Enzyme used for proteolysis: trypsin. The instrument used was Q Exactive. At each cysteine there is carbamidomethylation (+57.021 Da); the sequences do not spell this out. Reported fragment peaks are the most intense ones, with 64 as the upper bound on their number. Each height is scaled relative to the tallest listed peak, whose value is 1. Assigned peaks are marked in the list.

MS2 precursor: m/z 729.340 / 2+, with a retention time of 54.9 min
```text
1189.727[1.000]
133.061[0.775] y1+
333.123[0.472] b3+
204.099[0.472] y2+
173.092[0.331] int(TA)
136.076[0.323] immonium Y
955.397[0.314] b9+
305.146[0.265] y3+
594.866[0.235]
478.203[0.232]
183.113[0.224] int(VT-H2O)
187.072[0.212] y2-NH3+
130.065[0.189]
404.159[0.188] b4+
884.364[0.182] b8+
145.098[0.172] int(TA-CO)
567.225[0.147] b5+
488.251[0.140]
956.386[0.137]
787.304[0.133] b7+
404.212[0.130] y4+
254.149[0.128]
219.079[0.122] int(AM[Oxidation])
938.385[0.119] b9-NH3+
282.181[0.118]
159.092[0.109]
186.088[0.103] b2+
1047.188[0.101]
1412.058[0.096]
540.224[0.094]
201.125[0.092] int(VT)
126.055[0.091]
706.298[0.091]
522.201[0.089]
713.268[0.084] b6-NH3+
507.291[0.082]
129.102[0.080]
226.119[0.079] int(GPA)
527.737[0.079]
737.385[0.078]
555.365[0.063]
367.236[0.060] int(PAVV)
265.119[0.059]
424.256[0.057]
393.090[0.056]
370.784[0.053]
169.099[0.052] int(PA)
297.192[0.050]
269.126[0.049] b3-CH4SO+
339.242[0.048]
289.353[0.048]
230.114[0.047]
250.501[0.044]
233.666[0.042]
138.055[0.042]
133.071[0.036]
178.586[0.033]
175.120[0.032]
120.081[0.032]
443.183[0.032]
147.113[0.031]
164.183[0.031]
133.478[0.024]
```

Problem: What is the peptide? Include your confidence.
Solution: NAM[Oxidation]AYYGPAVVTAN (99%)

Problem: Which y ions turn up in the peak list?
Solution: y1, y2, y3 and y4.

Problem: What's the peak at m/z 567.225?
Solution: At m/z 567.225 the ion is b5+, which denotes the first 5 residues (NAMAY), charge 1+.

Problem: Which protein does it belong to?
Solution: Glideosome associated protein with multiple membrane spans 1 (PF3D7_1323700, Q8IE80), residues 272 to 285.